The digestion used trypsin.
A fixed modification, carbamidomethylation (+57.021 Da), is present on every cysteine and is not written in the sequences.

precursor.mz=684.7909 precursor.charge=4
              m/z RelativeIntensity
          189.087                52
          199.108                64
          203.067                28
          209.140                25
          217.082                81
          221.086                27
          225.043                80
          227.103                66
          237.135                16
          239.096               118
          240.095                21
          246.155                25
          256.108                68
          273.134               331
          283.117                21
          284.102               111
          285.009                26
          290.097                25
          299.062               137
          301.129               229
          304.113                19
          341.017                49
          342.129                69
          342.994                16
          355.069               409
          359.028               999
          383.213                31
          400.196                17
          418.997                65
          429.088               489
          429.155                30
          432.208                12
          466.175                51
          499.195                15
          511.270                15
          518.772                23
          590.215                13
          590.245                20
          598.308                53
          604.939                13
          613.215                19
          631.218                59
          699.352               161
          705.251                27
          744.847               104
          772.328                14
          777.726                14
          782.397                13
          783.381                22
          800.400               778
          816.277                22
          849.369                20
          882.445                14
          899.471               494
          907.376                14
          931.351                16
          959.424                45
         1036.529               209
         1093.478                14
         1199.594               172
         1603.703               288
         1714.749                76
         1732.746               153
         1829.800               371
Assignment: NWSETSDSPEDSSDYHVTTSQHAR
Probability: 0.99
Modified residues: none
Chemical formula: C112H162N34O47
Bonds covered: 14 of 23
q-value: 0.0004
Peaks accounted for:
  246.16 y2 +AR
  383.21 y3 +H
  511.27 y4 +Q
  598.31 y5 +S
  699.35 y6 +T
  800.40 y7 +T
  899.47 y8 +V
  1036.53 y9 +H
  518.77 y9++
  1199.59 y10 +Y
  744.85 y13++ +SSD
  1603.70 y14 +D
  1732.75 y15 +E
  1829.80 y16 +P
  301.13 b2 +NW
  782.40 y7-H2O
  783.38 y7-NH3
  882.45 y8-NH3
  1714.75 y15-H2O
  283.12 b2-H2O
  284.10 b2-NH3
  499.20 b4-H2O
  273.13 a2
  189.09 internal-TS
  199.11 internal-PE-CO
  203.07 internal-SD
  209.14 internal-HV-CO
  217.08 internal-SE
  227.10 internal-PE
  237.14 internal-HV
  290.10 internal-SDS
  304.11 internal-TSD
  342.13 internal-PED
  400.20 internal-YHV
  631.22 internal-PEDSSD